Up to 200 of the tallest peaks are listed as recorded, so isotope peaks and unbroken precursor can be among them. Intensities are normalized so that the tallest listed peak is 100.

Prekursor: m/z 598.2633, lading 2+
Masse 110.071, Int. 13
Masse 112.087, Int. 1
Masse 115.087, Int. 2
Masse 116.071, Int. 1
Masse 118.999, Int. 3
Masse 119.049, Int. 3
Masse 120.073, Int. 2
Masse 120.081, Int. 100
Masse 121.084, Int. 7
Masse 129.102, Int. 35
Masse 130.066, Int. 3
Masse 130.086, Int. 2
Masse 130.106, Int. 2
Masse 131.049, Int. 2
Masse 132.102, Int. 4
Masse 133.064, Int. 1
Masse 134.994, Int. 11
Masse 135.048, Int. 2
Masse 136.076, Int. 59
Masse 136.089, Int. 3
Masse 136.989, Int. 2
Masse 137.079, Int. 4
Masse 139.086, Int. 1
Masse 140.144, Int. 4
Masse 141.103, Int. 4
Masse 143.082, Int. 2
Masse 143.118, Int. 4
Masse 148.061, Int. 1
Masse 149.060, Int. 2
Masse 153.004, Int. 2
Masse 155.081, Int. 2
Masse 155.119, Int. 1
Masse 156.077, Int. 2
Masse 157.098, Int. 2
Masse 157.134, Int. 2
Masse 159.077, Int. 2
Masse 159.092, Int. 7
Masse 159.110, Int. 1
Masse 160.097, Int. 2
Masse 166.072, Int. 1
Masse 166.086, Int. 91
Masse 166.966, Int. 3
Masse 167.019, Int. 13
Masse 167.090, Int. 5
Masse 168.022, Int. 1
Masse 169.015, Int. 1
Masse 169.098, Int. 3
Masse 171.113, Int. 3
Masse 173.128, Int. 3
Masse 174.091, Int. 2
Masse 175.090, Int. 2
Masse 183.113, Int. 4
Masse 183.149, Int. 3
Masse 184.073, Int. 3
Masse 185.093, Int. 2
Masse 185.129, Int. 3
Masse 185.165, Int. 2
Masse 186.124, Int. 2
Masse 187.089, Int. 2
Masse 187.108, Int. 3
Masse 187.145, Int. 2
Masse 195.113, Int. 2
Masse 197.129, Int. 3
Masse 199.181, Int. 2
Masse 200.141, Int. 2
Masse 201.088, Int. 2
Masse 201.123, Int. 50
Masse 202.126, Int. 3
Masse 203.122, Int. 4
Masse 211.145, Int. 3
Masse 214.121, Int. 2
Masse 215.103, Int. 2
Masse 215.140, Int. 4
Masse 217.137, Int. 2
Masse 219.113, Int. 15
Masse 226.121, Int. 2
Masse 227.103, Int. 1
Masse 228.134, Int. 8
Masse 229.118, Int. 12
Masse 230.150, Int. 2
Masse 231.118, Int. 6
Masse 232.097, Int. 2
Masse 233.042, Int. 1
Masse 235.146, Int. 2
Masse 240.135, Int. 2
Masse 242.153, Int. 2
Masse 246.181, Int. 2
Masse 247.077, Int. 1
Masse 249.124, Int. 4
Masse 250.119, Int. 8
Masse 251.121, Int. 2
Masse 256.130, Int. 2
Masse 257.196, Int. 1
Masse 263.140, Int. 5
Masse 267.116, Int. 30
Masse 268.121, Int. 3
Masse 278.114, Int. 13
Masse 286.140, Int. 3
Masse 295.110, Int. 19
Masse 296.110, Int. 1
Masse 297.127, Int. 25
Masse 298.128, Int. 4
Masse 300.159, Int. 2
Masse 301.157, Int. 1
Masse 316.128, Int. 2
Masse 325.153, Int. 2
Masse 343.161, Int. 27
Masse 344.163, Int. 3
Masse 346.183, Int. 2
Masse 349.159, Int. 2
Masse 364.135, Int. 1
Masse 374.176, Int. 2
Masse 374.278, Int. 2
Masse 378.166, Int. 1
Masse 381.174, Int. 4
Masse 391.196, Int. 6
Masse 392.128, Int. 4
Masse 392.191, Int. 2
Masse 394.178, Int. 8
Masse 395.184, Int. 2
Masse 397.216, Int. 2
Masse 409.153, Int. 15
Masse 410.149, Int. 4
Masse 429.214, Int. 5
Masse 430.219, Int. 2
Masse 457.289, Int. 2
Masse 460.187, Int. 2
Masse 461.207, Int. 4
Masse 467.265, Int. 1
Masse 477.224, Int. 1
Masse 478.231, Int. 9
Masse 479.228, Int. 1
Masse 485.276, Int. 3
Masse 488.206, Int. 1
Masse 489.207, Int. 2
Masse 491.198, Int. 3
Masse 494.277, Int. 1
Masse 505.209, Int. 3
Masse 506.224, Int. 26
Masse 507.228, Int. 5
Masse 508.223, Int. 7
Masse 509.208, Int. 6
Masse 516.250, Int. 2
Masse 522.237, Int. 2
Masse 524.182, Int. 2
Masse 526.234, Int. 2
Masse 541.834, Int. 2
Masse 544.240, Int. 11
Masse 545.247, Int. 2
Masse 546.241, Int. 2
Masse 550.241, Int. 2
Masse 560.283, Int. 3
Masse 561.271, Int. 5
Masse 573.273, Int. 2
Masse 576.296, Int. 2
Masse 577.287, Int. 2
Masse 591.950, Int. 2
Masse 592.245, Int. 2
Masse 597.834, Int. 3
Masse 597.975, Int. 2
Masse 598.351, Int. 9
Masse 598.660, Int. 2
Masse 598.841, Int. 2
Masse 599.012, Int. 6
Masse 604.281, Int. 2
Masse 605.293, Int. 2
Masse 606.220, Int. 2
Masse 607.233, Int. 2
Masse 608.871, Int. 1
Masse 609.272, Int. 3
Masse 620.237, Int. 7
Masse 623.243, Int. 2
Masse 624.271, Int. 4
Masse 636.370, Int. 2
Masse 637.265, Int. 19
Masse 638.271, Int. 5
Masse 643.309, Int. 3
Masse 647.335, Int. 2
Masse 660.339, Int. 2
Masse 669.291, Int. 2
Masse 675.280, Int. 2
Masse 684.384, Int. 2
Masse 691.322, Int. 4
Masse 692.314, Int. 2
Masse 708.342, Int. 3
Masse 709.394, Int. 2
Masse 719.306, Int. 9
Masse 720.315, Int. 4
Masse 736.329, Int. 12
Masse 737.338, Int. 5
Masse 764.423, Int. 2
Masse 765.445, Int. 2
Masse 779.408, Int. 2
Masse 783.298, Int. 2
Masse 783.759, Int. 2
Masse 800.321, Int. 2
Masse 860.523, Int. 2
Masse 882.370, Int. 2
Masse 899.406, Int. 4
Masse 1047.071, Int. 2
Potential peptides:
- DLNYMVYMF (confidence 99%)
Mods: none | Theoretical neutral mass: 1194.5090 Da | Error: +2.6 ppm | Bond coverage: 7 of 8 | Observed mass: 1194.512 Da | Residues whose order the peaks leave open: D1-L2
Interpreted peaks: immonium F at 120.081 | immonium F M+1 at 121.084 | immonium Y at 136.076 | immonium Y M+1 at 137.079 | y(1) at 166.086 | y(1) M+1 at 167.090 | int LN-CO at 200.141 | a(2) at 201.123 | a(2) M+1 at 202.126 | int MV-CO at 203.122 | int LN at 228.134 | b(2) at 229.118 | int MV at 231.118 | int VY-CO at 235.146 | int NY-CO at 250.119 | int NY-CO M+1 at 251.121 | int VY at 263.140 | int YM-CO at 267.116 | int YM-CO M+1 at 268.121 | int NY at 278.114 | int YM at 295.110 | int YM M+1 at 296.110 | y(2) at 297.127 | y(2) M+1 at 298.128 | b(3)-H2O at 325.153 | b(3) at 343.161 | b(3) M+1 at 344.163 | int LNY at 391.196 | int YMV at 394.178 | int YMV M+1 at 395.184 | int NYM at 409.153 | y(3) at 460.187 | a(4) at 478.231 | b(4) at 506.224 | b(4) M+1 at 507.228 | int NYMV at 508.223 | int LNYM at 522.237 | a(5) at 609.272 | b(5)-NH3 at 620.237 | b(5) at 637.265 | b(5) M+1 at 638.271 | a(6) at 708.342 | b(6)-NH3 at 719.306 | b(6)-NH3 M+1 at 720.315 | b(6) at 736.329 | b(6) M+1 at 737.338 | b(7)-NH3 at 882.370

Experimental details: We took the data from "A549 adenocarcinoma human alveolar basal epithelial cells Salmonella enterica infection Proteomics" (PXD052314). Species in the dataset: Escherichia coli and Homo sapiens. The sample: strain: A549; material: cells. Enzyme field: none; sample not digested. For these measurements the instrument was Orbitrap Exploris 480 and fragmentation was done by HCD.